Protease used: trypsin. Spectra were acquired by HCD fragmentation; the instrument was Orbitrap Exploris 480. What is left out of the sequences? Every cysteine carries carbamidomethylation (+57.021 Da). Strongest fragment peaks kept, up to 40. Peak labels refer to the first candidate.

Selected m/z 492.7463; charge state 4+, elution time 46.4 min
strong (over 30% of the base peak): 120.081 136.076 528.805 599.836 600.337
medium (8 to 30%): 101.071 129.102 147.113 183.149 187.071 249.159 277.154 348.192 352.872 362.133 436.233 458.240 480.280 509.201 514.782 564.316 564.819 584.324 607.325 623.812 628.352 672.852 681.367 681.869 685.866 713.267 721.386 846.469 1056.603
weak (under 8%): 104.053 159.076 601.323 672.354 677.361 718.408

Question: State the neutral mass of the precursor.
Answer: The m/z less the proton mass (1.00728), all multiplied by 4, is 1966.956 Da.

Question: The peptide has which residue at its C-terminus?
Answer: Lysine, i.e. K.

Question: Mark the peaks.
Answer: y1+ (147.113); y6+ (718.408); y7+ (846.469); y8++ (480.280); y9+ (1056.603); y9++ (528.805); y9+++ (352.872); y11++ (628.352); y12++ (685.866); y13++ (721.386); y1-H2O+ (129.102); y10-NH3++ (584.324); b3-H2O+ (362.133); b4-H2O+ (509.201); internal-AD-CO (159.076); internal-AD (187.071); immonium Q (101.071); immonium F (120.081); immonium Y (136.076)

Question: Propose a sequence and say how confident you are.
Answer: ESYFADAQPLQKEEGKK - 99%

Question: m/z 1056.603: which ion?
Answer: m/z 1056.603 is assigned as y9+, that is, the last 9 residues (PLQKEEGKK), charge 1+.

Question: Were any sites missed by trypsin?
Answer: Number missed: 2, directly after K12 and K16.

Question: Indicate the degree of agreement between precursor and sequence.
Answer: The deviation from the calculated m/z of 492.7482 is -3.8 ppm.

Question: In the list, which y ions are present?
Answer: y1, y6, y7, y8, y9, y11, y12 and y13.